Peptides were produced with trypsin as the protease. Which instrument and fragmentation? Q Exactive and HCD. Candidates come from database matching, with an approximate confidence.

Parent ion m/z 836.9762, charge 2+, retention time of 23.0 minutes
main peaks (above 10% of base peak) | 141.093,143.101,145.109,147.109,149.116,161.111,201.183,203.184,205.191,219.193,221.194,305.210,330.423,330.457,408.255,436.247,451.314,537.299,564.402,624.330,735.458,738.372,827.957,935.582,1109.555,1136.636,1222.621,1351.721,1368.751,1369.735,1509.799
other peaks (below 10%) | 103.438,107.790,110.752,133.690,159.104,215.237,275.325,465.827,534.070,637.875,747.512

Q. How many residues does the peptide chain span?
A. A total of 10 residues.

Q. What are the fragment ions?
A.
305.210  whole tag
408.255  a1
436.247  b1
451.314  y1
537.299  b2
564.402  y2
624.330  b3
735.458  y4
738.372  b4
935.582  y6
1109.555  b8
1136.636  y8
1222.621  b9

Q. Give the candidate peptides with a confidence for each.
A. (itraq8)-MTSNVTGNLK(itraq8) - near certain, 99%

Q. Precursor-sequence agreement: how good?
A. Calculated m/z 836.9792 implies an error of -3.6 ppm.

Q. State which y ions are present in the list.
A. y1, y2, y4, y6 and y8.

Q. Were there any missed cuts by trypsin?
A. None present.

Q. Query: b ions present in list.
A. b1, b2, b3, b4, b8 and b9.